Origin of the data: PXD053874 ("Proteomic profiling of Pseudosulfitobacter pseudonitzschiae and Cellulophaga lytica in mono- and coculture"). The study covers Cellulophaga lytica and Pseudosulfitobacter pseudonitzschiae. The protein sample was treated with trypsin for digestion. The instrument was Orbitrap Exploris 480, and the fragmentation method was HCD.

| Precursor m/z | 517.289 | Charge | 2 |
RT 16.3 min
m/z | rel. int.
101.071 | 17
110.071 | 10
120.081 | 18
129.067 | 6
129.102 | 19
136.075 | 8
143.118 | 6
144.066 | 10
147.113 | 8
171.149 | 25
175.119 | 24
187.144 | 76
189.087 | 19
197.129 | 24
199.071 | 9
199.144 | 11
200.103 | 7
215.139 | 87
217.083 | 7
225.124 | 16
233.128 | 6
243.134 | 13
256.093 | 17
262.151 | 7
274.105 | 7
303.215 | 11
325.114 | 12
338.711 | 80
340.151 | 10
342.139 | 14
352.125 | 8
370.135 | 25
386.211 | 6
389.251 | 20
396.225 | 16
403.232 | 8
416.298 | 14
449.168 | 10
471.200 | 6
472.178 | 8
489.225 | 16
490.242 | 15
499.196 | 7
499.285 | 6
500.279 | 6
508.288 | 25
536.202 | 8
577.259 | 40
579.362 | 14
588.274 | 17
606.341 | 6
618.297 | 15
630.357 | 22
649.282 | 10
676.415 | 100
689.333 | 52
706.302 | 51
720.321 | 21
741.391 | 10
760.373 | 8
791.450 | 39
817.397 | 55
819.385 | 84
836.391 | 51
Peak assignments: 136.075 Y immonium, 175.119 y1, 215.139 a2, 225.124 b2-H2O, 243.134 b2, 303.215 y2, 338.711 y5++, 340.151 b3-H2O, 396.225 y6++, 416.298 y3, 508.288 precursor-H2O++, 579.362 y4, 676.415 y5, 791.450 y6
Match: EIDPYIKR
Posterior probability: 99%
Modified residues: none | Theoretical neutral mass: 1032.5604 Da | Matched intensity: 33% | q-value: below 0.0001